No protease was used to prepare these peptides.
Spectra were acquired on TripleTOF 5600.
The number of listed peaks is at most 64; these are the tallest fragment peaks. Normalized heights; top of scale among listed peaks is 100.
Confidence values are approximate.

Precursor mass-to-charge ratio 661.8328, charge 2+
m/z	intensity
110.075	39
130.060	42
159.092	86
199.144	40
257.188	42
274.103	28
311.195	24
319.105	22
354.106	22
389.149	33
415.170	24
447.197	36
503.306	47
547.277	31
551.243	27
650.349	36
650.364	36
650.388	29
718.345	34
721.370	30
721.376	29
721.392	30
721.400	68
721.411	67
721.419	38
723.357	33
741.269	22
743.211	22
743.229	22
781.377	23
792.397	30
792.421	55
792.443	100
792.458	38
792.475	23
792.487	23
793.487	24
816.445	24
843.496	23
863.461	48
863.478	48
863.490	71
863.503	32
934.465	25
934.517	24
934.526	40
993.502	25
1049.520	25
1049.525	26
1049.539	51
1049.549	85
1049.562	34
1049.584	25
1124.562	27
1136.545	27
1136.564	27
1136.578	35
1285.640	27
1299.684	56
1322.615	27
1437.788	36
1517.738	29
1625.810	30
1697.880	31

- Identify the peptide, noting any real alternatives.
  * WSDAAAAFAGLSR	0.99

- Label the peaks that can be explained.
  {"792.443": "y(8)", "159.092": "imm W", "721.400": "y(7)", "1049.539": "y(11)", "863.478": "y(9)", "503.306": "y(5)", "650.364": "y(6)", "389.149": "b(3)", "274.103": "internal SDA", "1136.564": "y(12)", "934.517": "y(10)"}

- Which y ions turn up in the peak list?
  y5, y6, y7, y8, y9, y10, y11 and y12.

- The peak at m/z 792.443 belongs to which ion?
  Ion: y(8). m/z: 792.443. Corresponds to the last 8 residues (AAFAGLSR), charge 1+.

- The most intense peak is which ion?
  The identity of the m/z 792.443 peak is y(8): the last 8 residues (AAFAGLSR), charge 1+.

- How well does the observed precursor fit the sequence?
  The mass error is +7.2 ppm, as the calculated m/z is 661.8280.